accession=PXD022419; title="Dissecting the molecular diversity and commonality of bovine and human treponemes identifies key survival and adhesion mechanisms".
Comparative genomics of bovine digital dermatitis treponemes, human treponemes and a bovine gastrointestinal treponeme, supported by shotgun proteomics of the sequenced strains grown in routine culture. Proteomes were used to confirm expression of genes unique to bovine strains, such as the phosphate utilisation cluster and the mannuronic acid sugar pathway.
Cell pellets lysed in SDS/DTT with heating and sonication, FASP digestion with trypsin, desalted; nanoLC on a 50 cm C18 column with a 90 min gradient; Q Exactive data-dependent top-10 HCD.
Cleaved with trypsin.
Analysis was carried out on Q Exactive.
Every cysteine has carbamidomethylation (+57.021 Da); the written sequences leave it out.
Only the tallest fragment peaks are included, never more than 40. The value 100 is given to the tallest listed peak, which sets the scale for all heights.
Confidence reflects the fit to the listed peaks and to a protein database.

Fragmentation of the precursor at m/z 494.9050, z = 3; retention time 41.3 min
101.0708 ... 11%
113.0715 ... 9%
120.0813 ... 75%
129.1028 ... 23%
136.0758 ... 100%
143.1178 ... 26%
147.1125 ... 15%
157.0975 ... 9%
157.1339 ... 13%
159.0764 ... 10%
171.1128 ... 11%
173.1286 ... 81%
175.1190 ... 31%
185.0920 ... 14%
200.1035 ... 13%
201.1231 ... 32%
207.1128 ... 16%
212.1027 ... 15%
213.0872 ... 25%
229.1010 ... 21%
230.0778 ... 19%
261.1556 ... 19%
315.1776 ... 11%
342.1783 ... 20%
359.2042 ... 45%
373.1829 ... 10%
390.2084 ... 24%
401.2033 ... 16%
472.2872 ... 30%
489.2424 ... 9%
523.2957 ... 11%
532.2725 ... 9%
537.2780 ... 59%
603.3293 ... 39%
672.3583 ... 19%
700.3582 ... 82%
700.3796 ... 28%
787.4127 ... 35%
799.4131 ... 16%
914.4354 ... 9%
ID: GTAQNPDVYFQSR - 99%
Modified residues: none | Bonds covered: 6 of 12 | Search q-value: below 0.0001 | Measured neutral mass: 1481.693 Da
Peak annotations: 136.08 immonium Y; 120.08 immonium F; 537.28 y4; 175.12 y1; 390.21 y3; 799.41 y6; 212.10 b3-H2O; 101.07 immonium Q; 373.18 y3-NH3; 159.08 b2; 914.44 y7
Probably co-isolated: SLSPMIPSR/2 at m/z 494.27, with 201.12 b2; 359.20 y3; 472.29 y4; 603.33 y5; 700.38 y6; 787.41 y7